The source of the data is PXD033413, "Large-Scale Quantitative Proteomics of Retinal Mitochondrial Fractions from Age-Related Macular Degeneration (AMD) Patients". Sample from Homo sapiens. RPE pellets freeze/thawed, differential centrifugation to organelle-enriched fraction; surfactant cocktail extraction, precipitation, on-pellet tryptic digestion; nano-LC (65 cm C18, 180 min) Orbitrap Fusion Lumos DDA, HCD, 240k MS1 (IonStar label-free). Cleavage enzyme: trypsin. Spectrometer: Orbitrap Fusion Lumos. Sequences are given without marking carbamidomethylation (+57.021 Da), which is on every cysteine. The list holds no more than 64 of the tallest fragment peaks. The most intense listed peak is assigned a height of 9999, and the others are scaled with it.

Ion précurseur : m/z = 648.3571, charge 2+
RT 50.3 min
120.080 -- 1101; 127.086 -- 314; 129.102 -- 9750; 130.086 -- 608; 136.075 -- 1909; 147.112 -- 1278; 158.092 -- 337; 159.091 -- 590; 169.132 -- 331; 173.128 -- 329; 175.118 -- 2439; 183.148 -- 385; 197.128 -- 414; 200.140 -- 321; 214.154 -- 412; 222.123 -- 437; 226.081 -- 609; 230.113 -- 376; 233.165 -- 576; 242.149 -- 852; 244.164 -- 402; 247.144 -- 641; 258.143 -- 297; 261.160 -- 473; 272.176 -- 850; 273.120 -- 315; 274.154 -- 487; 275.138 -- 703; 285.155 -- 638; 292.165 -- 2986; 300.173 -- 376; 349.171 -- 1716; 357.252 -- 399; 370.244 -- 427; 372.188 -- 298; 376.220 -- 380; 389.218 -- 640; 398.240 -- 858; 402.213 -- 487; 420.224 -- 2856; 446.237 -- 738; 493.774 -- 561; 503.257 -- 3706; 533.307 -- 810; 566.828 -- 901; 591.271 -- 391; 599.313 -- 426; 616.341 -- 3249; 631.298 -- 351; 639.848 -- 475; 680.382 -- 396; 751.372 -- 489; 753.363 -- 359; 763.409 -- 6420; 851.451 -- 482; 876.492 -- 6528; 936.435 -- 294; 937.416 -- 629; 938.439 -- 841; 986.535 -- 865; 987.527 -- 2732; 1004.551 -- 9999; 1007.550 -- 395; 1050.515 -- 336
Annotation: y9 (1004.55), y8 (876.49), y7 (763.41), y5 (503.26), y6 (616.34), b2 (292.17), b3 (420.22), y9-NH3 (987.53), y1 (175.12), immonium Y (136.08), immonium F (120.08), y10++ (566.83), y9-H2O (986.54), int. QL (242.15), b4 (533.31), y4 (446.24), b2-NH3 (275.14), y3 (389.22), int. LF-CO (233.17), y9-H2O++ (493.77), b2-H2O (274.15), b3-H2O (402.21), p-NH3++ (639.85), int. LF (261.16), int. KQL (370.24), y6-NH3 (599.31), int. QL-CO (214.15), b5 (680.38), y1-NH3 (158.09), y2-NH3 (273.12), y3-NH3 (372.19)
Suggested sequence: YKQLFLGGVDR (99%)
Formula: C60H94N16O16
Monoisotopic mass: 1294.7034 Da
Error: -2.9 ppm
Share of listed intensity explained: 67%
Source protein: ADP/ATP translocase 1 (SLC25A4, P12235)
Protein's organism: Homo sapiens
Observed mass: 1294.700 Da